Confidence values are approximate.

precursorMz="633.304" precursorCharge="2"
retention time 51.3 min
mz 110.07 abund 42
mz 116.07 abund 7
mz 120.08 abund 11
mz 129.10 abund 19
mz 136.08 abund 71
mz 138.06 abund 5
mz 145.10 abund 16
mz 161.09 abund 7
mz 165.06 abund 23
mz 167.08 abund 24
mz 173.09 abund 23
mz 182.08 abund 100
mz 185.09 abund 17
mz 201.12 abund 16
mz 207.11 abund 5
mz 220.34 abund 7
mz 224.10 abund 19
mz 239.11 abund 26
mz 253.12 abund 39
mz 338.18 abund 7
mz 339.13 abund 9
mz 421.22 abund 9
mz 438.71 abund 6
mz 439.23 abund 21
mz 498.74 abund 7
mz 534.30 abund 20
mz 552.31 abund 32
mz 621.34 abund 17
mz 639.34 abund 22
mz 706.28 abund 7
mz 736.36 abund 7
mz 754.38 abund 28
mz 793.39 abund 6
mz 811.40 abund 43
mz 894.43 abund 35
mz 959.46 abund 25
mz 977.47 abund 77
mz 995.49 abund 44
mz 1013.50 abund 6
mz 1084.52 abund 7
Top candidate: HTVTLSDGTTAY
Confidence: 0.99
Modifications: none | Elemental formula: C54H84N14O21 | Calculated monoisotopic mass: 1264.5935 Da | Explained intensity: 70% | Bonds covered: 9 of 11 | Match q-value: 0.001 | From protein: Zinc finger protein 76 (ZNF76, P36508) | Residues: 7-18 | Protein's organism: Homo sapiens
Peaks accounted for: imm. H = 110.07, imm. Y = 136.08, internal TA-CO = 145.10, internal TA = 173.09, y1 = 182.08, internal TV = 201.12, b2 = 239.11, y2 = 253.12, b3 = 338.18, b4-H2O = 421.22, b4 = 439.23, b5-H2O = 534.30, b5 = 552.31, b6-H2O = 621.34, b6 = 639.34, b7-H2O = 736.36, b7 = 754.38, b8-H2O = 793.39, b8 = 811.40, b9-H2O = 894.43, b10-H2O = 995.49, b10 = 1013.50, b11 = 1084.52

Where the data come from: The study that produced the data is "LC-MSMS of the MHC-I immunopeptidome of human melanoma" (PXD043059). The sample is from Homo sapiens. The peptides were measured without protease digestion. What were the spectra measured on? orbitrap.